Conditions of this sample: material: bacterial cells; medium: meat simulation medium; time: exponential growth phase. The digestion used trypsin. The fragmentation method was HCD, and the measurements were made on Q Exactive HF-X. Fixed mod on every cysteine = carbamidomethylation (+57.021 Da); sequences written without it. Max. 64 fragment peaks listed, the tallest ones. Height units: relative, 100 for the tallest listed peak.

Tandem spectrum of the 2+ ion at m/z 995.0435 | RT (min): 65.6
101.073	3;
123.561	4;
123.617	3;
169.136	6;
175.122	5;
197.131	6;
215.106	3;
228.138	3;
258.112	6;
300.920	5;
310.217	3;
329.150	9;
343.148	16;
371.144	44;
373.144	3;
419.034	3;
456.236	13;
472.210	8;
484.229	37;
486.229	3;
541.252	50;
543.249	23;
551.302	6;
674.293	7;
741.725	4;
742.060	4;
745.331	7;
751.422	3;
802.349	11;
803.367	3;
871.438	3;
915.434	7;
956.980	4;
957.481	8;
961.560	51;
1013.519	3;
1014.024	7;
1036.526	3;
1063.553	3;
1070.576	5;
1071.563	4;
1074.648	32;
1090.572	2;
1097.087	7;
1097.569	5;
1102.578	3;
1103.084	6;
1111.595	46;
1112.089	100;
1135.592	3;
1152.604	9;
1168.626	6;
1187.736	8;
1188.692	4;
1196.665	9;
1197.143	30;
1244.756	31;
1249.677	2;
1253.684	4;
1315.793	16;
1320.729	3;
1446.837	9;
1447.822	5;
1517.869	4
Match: DVQEAMAGIIPLTVTQFR (firm, 99%)
Observed mass: 1988.072 Da
Residues the ladder does not order: D1-V2, Q3-E4, P11-L12, T13-V14, T15-F17
What each peak is:
101.073	3 immonium Q;
123.561	4 unknown;
123.617	3 unknown;
169.136	6 unknown;
175.122	5 y1;
197.131	6 unknown;
215.106	3 b2;
228.138	3 unknown;
258.112	6 unknown;
300.920	5 unknown;
310.217	3 unknown;
329.150	9 internal QEA;
343.148	16 unknown;
371.144	44 unknown;
373.144	3 unknown;
419.034	3 unknown;
456.236	13 unknown;
472.210	8 b4;
484.229	37 unknown;
486.229	3 unknown;
541.252	50 unknown;
543.249	23 b5;
551.302	6 y4;
674.293	7 b6;
741.725	4 unknown;
742.060	4 unknown;
745.331	7 b7;
751.422	3 y6;
802.349	11 b8;
803.367	3 unknown;
871.438	3 unknown;
915.434	7 b9;
956.980	4 unknown;
957.481	8 unknown;
961.560	51 y8;
1013.519	3 unknown;
1014.024	7 unknown;
1036.526	3 unknown;
1063.553	3 unknown;
1070.576	5 unknown;
1071.563	4 unknown;
1074.648	32 y9;
1090.572	2 unknown;
1097.087	7 unknown;
1097.569	5 unknown;
1102.578	3 unknown;
1103.084	6 unknown;
1111.595	46 unknown;
1112.089	100 unknown;
1135.592	3 unknown;
1152.604	9 unknown;
1168.626	6 unknown;
1187.736	8 y10;
1188.692	4 unknown;
1196.665	9 unknown;
1197.143	30 unknown;
1244.756	31 y11;
1249.677	2 unknown;
1253.684	4 unknown;
1315.793	16 y12;
1320.729	3 unknown;
1446.837	9 y13;
1447.822	5 unknown;
1517.869	4 y14